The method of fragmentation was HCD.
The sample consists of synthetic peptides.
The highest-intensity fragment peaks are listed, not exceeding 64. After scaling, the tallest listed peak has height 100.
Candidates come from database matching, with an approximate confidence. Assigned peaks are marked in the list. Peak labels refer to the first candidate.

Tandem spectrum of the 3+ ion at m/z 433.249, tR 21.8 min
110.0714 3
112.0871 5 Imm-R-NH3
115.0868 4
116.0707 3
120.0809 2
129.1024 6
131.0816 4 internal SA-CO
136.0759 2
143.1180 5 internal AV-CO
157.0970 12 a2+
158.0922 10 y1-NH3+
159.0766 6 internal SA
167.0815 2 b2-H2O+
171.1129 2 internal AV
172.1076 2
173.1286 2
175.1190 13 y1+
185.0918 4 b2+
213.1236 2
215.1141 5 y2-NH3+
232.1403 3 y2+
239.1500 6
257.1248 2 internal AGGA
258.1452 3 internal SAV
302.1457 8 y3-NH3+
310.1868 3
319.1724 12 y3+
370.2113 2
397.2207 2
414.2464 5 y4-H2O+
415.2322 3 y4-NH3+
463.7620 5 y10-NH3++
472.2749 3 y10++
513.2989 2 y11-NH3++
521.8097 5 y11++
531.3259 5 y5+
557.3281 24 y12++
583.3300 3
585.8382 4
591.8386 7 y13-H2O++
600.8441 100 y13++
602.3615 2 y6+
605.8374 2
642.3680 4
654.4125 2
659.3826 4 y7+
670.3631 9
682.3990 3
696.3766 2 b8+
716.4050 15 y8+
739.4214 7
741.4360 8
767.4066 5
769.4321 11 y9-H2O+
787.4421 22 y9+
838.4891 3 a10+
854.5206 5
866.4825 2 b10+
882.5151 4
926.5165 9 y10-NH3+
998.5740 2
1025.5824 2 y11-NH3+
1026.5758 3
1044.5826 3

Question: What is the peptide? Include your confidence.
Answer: PSAVRAGGAVLSGR
P(correct): 99%